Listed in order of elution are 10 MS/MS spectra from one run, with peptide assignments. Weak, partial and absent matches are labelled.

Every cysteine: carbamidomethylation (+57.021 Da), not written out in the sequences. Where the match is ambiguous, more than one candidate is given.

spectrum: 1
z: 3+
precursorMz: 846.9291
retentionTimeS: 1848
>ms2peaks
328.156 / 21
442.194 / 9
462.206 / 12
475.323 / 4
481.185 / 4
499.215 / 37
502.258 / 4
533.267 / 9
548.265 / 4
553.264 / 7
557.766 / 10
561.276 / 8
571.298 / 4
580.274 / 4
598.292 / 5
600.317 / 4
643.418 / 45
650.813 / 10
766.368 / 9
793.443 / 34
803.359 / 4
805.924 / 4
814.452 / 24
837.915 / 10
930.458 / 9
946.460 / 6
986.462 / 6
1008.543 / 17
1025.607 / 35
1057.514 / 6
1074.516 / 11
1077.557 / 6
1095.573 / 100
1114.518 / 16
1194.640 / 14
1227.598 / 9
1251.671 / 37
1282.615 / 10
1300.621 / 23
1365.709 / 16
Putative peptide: no confident match

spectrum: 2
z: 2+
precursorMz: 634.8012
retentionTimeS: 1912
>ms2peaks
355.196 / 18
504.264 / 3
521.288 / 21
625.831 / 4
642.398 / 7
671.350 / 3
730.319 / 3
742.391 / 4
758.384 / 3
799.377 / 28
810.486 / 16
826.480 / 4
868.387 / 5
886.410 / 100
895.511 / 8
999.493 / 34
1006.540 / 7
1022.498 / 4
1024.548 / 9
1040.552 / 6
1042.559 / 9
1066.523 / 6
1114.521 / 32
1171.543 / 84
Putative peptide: unidentified

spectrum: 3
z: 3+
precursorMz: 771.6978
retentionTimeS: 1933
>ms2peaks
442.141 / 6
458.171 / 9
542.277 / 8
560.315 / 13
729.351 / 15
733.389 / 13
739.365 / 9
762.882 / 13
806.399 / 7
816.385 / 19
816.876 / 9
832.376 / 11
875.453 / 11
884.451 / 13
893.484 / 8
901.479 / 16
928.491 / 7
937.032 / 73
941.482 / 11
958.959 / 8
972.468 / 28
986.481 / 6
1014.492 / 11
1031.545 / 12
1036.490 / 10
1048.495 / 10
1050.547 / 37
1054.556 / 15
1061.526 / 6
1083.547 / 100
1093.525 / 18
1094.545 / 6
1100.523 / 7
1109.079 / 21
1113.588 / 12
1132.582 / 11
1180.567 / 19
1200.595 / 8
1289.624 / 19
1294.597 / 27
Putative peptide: no reliable match

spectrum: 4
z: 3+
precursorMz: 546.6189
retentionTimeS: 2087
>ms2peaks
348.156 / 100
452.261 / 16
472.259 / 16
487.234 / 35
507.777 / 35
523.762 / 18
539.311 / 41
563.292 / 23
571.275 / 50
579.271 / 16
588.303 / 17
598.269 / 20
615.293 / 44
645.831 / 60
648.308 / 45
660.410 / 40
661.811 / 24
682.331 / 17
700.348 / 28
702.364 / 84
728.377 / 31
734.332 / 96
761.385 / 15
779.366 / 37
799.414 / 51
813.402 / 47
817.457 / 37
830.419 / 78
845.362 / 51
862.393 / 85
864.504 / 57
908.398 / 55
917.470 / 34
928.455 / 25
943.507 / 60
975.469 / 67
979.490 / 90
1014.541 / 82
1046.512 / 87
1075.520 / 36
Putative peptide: no reliable match

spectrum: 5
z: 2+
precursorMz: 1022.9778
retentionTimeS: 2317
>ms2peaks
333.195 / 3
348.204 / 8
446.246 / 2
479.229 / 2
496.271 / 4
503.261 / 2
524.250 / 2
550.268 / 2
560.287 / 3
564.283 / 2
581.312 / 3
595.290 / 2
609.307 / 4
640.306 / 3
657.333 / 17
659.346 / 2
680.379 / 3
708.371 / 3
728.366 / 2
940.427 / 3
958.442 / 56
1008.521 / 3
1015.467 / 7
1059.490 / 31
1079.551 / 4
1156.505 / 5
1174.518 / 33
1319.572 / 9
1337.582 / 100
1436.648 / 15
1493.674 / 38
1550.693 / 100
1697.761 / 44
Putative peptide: unidentified

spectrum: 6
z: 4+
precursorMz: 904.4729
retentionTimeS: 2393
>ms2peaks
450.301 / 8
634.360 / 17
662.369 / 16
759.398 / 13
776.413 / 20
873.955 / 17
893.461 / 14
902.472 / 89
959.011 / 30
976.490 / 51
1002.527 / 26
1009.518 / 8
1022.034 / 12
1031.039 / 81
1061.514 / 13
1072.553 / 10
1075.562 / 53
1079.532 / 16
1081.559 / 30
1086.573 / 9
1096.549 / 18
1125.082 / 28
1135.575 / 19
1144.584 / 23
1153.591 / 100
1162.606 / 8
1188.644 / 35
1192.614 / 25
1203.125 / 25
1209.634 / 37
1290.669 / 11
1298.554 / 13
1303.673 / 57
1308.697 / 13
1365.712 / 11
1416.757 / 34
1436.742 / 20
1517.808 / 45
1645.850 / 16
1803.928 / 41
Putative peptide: not identified

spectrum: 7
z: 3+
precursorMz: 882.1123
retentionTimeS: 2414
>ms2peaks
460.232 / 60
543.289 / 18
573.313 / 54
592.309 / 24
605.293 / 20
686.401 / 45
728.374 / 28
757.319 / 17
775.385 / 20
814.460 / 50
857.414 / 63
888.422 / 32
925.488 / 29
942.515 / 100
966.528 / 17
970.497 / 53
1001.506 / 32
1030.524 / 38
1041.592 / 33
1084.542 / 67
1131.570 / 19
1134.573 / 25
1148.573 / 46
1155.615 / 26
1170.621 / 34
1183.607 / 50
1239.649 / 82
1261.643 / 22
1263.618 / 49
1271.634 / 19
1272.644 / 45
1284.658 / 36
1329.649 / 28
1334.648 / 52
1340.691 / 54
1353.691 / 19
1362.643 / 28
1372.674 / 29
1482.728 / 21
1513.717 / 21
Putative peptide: unassigned

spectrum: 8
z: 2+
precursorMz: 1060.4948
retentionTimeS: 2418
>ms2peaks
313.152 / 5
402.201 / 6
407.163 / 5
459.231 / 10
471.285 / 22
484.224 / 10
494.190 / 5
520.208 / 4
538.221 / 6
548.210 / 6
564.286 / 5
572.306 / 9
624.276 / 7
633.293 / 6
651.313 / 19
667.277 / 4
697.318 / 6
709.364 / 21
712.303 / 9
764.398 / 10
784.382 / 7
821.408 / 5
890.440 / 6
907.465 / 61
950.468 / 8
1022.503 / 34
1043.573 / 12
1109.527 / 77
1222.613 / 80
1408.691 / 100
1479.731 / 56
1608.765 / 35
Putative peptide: unidentified

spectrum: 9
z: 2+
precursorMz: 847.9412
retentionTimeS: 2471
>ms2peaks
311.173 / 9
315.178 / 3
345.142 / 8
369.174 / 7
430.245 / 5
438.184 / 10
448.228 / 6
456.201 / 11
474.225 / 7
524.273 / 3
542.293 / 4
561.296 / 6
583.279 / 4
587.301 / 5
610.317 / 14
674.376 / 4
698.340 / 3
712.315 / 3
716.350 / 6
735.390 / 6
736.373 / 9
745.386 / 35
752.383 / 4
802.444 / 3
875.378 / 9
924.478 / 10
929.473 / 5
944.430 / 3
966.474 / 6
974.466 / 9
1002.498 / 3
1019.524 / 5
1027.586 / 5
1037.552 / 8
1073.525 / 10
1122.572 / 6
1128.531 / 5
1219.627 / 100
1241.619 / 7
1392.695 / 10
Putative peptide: AGFSLPGVDVDEYVVK (medium)
Interpreted peaks: 752.383 [y6]; 966.474 [y8]; 1122.572 [y10]; 1219.627 [y11]; 610.317 [y11^2]; 524.273 [y9-18^2]

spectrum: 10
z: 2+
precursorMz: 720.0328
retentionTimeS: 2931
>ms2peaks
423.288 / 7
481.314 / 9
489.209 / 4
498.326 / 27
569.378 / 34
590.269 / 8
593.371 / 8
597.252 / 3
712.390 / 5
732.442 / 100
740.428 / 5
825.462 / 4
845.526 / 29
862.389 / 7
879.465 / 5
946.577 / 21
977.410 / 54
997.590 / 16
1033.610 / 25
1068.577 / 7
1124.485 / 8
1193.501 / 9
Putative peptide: no confident match

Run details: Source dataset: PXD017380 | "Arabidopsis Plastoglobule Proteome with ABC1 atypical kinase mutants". The specimen is from Arabidopsis thaliana. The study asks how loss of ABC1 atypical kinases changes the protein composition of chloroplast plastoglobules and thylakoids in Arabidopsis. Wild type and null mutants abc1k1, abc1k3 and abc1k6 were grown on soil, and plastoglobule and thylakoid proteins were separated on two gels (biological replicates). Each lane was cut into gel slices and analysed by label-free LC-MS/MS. The sample: strain: Col-0; time: 2.5 weeks growth; medium: soil, 16 hour photoperiod. Digestion: trypsin. The peptides were measured on Q Exactive.